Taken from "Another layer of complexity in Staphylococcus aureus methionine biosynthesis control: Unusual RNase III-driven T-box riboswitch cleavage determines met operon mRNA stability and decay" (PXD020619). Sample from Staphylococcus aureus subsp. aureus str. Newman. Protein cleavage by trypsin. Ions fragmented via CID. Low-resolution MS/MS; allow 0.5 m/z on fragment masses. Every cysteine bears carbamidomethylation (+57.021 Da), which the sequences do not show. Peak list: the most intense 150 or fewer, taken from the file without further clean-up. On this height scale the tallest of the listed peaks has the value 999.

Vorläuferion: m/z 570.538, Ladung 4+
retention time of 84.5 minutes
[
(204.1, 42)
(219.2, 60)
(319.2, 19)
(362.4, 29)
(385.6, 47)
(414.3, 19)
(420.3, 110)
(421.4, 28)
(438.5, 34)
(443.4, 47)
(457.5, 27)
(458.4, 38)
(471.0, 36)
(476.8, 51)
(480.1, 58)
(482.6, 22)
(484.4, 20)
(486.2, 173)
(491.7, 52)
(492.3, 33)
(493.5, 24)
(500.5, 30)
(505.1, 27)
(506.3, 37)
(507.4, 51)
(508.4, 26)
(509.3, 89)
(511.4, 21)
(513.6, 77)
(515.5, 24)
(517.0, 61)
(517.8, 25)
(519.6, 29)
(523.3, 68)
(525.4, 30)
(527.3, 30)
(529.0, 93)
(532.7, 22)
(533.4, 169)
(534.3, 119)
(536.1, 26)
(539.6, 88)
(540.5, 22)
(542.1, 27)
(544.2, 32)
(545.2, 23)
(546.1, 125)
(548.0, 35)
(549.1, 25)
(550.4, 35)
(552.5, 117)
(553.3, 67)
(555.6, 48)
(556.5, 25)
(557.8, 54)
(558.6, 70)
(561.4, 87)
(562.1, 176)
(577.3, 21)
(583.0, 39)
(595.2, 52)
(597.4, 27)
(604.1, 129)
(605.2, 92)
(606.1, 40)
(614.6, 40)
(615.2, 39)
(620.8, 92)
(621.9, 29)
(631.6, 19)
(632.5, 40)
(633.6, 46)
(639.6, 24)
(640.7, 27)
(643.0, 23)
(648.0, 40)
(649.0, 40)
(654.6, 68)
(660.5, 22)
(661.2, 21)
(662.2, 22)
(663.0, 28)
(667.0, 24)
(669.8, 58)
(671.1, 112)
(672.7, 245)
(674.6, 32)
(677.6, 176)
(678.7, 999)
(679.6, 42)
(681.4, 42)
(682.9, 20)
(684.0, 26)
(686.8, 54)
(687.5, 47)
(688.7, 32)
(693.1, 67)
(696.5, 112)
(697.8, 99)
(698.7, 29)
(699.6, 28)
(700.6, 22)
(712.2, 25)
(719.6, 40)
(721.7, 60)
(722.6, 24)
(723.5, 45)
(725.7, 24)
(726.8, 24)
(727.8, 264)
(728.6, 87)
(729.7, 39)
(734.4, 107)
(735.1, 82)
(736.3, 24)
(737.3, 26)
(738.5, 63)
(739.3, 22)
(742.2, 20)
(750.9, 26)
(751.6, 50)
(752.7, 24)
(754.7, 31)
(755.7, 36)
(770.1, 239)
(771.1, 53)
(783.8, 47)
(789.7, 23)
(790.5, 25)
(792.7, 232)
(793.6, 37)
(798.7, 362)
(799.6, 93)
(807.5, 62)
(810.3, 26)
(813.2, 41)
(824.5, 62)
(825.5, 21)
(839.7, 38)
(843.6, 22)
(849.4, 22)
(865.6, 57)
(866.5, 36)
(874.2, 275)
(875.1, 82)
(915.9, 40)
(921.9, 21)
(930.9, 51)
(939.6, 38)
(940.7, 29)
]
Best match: VFHRDDDTKLIDQYLTN[Deamidated]GK
Probability: 95%
Calculated monoisotopic mass: 2278.1230 Da
Intensity explained: 29%
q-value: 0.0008
Residues the ladder does not order: H3-D7, T8-I11, N17-K19
Annotated peaks:
- 319.2: y3 +N[Deamidated]GK
- 420.3: y4 +T
- 533.4: y5 +L
- 696.5: y6 +Y
- 824.5: y7 +Q
- 697.8: y12 2+
- 678.7: y17 3+
- 727.8: y18 3+ +F
- 671.1: b11 2+
- 486.2: b12 3+ +D
- 792.7: b13 2+ +Q
- 529.0: b13 3+
- 874.2: b14 2+ +Y
- 421.4: y4 13C
- 825.5: y7 13C